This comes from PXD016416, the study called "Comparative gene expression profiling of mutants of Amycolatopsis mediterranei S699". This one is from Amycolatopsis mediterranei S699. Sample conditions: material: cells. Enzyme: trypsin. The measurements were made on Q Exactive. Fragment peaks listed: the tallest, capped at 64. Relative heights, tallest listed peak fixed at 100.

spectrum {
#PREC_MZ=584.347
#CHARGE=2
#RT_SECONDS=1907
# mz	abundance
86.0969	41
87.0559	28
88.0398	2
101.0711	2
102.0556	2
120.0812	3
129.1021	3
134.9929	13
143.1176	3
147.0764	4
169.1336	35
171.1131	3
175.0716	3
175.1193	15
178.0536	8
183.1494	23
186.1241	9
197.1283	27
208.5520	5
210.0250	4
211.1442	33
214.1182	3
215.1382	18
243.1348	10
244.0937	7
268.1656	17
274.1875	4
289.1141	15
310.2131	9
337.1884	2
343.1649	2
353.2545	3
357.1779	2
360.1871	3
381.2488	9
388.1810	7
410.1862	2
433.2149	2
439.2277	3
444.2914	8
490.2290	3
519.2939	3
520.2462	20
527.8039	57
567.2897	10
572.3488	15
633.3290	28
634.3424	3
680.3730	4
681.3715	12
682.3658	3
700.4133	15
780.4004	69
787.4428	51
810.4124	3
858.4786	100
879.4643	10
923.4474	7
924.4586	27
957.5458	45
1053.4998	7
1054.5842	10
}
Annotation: 86.0969: L/I immonium | 101.0711: Q immonium | 143.1176: int. VA-CO | 169.1336: int. PV-CO | 171.1131: int. VA | 175.1193: y1+ | 183.1494: a2+ | 197.1283: int. PV | 211.1442: b2+ | 268.1656: int. PVA | 274.1875: y2+ | 310.2131: b3+ | 353.2545: a4+ | 381.2488: b4+ | 444.2914: y4+ | 519.2939: y10-NH3++ | 527.8039: y10++ | 572.3488: y5+ | 700.4133: y6+ | 787.4428: y7+ | 858.4786: y8+ | 957.5458: y9+
Candidate peptides:
- LPVASQQAVVR (high)
PTMs: none | Calculated mass: 1166.6772 Da | Explained intensity: 58% | Bond coverage: 9 of 10 | Protein: Amidohydrolase-related domain-containing protein (RAM_41475, A0A9R0P5U6) | Protein positions: 738-748 | Species: Amycolatopsis mediterranei | Precursor neutral mass: 1166.679 Da | Stretches of unproven order: A8-V9
Probably co-isolated: SSNVFLSNGSR (2+), giving 175.0716: b2+ | 289.1141: b3+ | 388.1810: b4+ | 433.2149: y4+ | 520.2462: y5+ | 633.3290: y6+ | 780.4004: y7+ | 879.4643: y8+